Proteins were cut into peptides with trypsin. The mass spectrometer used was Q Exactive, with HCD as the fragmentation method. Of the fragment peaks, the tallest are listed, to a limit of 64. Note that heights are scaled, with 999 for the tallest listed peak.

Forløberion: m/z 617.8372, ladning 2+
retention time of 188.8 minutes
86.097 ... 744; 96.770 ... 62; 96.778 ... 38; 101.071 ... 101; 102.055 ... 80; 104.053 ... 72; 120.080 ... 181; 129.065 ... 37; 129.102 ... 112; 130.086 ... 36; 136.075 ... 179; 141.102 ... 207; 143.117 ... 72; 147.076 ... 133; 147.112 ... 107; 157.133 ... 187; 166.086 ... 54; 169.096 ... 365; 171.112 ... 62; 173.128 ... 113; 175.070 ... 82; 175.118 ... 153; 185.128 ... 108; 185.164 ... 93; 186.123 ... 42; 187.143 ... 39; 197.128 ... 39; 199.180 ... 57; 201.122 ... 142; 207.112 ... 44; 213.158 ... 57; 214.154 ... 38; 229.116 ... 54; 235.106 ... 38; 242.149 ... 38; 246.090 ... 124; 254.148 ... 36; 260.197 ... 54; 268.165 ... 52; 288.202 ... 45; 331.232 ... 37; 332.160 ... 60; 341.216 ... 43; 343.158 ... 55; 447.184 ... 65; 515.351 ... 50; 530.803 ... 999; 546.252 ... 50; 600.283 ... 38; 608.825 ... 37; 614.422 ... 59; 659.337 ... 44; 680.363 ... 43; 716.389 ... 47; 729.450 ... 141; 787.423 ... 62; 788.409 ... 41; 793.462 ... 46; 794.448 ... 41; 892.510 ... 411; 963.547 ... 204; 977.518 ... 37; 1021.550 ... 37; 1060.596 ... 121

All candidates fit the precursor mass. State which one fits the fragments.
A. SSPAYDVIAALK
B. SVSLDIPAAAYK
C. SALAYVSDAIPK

The answer is A. Matched b and y ions: 12 for A, 1 for B and 1 for C.

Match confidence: 99%
Identified fragments: Imm-L/I = 86.097; y1-18 = 129.102; y1-17 = 130.086; Imm-Y = 136.075; int PA-28 = 141.102; a2 = 147.076; y1 = 147.112; int IA-28 = 157.133; int PA = 169.096; b2 = 175.070; int IA = 185.128; int VI-28 = 185.164; int AY-28 = 207.112; int VI = 213.158; int AY = 235.106; y2 = 260.197; y3 = 331.232; int PAY = 332.160; b4 = 343.158; int PAYD = 447.184; y5 = 515.351; y10^2+ = 530.803; int PAYDV = 546.252; precursor-18^2+ = 608.825; y6 = 614.422; int PAYDVI = 659.337; y7 = 729.450; y8 = 892.510; y9 = 963.547; y10 = 1060.596